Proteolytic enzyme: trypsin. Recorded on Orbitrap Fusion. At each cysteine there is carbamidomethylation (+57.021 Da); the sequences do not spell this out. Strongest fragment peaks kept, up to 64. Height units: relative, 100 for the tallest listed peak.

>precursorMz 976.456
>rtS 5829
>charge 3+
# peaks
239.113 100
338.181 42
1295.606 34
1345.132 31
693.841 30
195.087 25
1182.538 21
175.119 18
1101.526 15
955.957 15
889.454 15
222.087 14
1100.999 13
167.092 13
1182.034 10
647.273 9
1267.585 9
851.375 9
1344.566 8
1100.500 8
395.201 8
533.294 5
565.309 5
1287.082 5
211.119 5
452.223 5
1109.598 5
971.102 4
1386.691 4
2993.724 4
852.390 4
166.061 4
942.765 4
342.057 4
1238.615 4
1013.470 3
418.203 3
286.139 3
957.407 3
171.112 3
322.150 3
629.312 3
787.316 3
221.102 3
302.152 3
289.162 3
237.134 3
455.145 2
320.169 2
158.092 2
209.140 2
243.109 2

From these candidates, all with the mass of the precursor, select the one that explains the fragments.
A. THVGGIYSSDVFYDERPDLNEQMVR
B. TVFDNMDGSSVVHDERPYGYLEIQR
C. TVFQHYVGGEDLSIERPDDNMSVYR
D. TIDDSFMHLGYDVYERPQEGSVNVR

Selected: A, THVGGIYSSDVFYDERPDLNEQMVR. How many b and y ions match? 16 for A, 1 for B, 3 for C and 1 for D.

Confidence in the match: 99%
What each peak is: 158.09 is y1-NH3, 171.11 is int. GI, 175.12 is y1, 209.14 is int. HV-CO, 211.12 is a2, 221.10 is b2-H2O, 237.13 is int. HV, 239.11 is b2, 320.17 is b3-H2O, 338.18 is b3, 395.20 is b4, 452.22 is b5, 565.31 is b6, 693.84 is y11²⁺, 889.45 is y7, 955.96 is y15²⁺, 1013.47 is y16²⁺, 1100.50 is y18²⁺, 1101.00 is y18²⁺ M+1, 1101.53 is y9, 1182.03 is y19²⁺, 1182.54 is y19²⁺ M+1, 1287.08 is y22-NH3²⁺, 1295.61 is y22²⁺, 1345.13 is y23²⁺, 1386.69 is y11